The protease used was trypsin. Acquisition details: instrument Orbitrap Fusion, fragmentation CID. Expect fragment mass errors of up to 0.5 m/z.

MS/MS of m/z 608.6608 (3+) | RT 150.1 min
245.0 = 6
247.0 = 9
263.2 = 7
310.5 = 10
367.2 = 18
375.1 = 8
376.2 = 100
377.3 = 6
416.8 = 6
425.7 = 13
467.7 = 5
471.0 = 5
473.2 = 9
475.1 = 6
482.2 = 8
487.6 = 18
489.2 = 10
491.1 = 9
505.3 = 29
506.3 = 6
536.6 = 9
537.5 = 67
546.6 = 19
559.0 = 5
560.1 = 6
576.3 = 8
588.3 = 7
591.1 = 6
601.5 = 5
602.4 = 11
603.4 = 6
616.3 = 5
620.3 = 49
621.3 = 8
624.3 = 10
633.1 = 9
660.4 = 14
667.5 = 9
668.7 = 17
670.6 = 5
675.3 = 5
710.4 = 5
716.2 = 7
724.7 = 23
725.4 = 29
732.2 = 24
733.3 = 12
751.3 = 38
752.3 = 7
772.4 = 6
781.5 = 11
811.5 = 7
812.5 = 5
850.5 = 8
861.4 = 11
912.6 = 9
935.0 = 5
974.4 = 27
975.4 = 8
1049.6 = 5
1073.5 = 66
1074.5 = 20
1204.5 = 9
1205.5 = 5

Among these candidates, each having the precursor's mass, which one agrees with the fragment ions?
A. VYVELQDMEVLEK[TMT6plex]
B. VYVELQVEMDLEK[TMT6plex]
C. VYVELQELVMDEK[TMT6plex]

C. b and y ions matched: 9 for A, 10 for B and 18 for C.

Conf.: secure, 99%
Fragment annotation: 245.0 (b2-H2O) | 263.2 (b2) | 310.5 (y3^2) | 376.2 (y1) | 377.3 (y1 iso1) | 425.7 (y5^2) | 473.2 (b4-H2O or y6-H2O^2) | 482.2 (y6^2) | 487.6 (b8^2) | 491.1 (b4) | 505.3 (y2) | 506.3 (y2 iso1) | 537.5 (b9^2) | 546.6 (y7^2) | 576.3 (a5) | 620.3 (y3) | 621.3 (y3 iso1) | 660.4 (b11^2) | 667.5 (y9^2) | 724.7 (b12^2) | 732.2 (b6 or y10^2) | 751.3 (y4) | 752.3 (y4 iso1) | 772.4 (y11-H2O^2) | 781.5 (y11^2) | 850.5 (y5) | 861.4 (b7) | 974.4 (b8) | 975.4 (b8 iso1) | 1073.5 (b9) | 1074.5 (b9 iso1) | 1204.5 (b10) | 1205.5 (b10 iso1)